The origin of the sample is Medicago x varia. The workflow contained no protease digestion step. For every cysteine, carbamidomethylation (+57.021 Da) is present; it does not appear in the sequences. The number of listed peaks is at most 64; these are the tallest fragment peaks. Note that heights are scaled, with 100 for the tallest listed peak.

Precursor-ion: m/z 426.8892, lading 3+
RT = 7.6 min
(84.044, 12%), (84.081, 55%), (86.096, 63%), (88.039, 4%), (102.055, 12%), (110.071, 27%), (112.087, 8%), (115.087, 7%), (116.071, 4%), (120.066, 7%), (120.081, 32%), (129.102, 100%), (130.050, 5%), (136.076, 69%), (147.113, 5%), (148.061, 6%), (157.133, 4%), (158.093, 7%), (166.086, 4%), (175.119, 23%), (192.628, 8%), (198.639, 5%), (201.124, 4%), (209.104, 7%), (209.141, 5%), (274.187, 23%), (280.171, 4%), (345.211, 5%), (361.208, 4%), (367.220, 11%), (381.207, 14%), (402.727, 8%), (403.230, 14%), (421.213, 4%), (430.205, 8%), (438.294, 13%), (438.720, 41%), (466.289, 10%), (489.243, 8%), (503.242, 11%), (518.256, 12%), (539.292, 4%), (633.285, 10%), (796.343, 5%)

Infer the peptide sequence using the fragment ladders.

Precursor at m/z 426.8892 and 3+, hence neutral mass 1277.646 Da.

Start at 19.018 (water plus a proton) and follow the y series from the C-terminus:
y1 175.119: +156.101 = R
y2 274.187: +99.068 = V
y3 403.230: +129.043 = E
y4 518.256: +115.026 = D
y5 633.285: +115.029 = D
y6 796.343: +163.058 = Y
From the last y ion to the intact peptide (MH+): 482.31 = residues left unassigned

So far the sequence reads <gap 482.31>YDDEVR, with masses in place of the unread parts.

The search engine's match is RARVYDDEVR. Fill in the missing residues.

482.31 = RARV (calculated 482.308)
Total: 1277.648 Da calculated, 1277.646 Da from the precursor.

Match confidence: almost certain
Fragment assignments: {"E-H2O immonium": 84.04, "D immonium": 88.04, "E immonium": 102.06, "R-NH3 immonium": 112.09, "Y immonium": 136.08, "y1-NH3": 158.09, "y1": 175.12, "b3++": 192.63, "y2": 274.19, "b3-NH3": 367.22, "b6++": 381.21, "y3": 403.23, "parent-NH3+++": 421.21, "b7-NH3++": 430.21, "b7++": 438.72, "b4-NH3": 466.29, "b8++": 503.24, "y4": 518.26, "y5": 633.29, "y6": 796.34}